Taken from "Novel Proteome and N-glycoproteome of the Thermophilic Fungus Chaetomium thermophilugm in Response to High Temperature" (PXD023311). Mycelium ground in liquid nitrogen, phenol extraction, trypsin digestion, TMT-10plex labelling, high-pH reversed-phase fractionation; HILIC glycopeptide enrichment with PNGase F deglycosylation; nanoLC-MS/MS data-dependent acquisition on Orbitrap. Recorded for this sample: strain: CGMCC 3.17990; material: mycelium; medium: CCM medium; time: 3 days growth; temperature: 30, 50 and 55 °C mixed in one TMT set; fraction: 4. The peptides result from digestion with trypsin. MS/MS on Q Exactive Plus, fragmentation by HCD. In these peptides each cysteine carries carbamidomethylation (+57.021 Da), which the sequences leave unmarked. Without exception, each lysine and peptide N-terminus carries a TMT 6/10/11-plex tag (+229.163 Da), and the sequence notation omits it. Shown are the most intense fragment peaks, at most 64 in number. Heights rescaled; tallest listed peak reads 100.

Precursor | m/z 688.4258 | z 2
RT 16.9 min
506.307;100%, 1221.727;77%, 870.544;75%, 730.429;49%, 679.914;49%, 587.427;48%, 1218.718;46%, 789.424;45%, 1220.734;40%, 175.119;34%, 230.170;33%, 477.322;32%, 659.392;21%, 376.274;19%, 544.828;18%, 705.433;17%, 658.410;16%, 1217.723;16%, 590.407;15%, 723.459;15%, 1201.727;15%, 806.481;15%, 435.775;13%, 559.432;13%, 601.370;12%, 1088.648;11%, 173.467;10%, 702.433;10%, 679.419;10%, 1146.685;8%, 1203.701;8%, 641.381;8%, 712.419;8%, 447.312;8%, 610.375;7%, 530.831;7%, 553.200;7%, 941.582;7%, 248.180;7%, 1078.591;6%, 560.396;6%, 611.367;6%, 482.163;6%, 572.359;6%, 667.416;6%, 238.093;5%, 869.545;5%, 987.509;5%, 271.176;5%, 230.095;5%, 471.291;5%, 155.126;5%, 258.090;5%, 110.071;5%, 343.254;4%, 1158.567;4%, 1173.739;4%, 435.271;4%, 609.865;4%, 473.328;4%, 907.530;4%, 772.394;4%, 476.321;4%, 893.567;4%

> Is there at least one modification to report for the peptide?
No modifications to list.

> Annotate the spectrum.
y1 +R 175.119
y3 +FL 435.271
y4 +A 506.307
y7 +PAD 789.424
b1 +K 587.427
b4 +PAD 870.544
b4^2 435.775
b5 +A 941.582
b5^2 471.291
b6 +F 1088.648
b6^2 544.828
b7 +L 1201.727
b7^2 601.370
y2-NH3 271.176
y7-NH3 772.394
a1 559.432
a7 1173.739
prec-H2O^2 679.419
prec-NH3^2 679.914
whole tag 230.170

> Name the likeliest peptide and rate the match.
{"KPADAFLR": 0.98}
Probable second peptide in the scan: LQTSAPCGGGTTDITK, 3+, precursor 689.04. Ions: y1 376.274, y2 477.322, b3 572.359, y3 590.407, b4 659.392, y4 705.433, b5 730.429, y5 806.481, y6 907.530, b7 987.509, y9 1078.591, b10 1158.567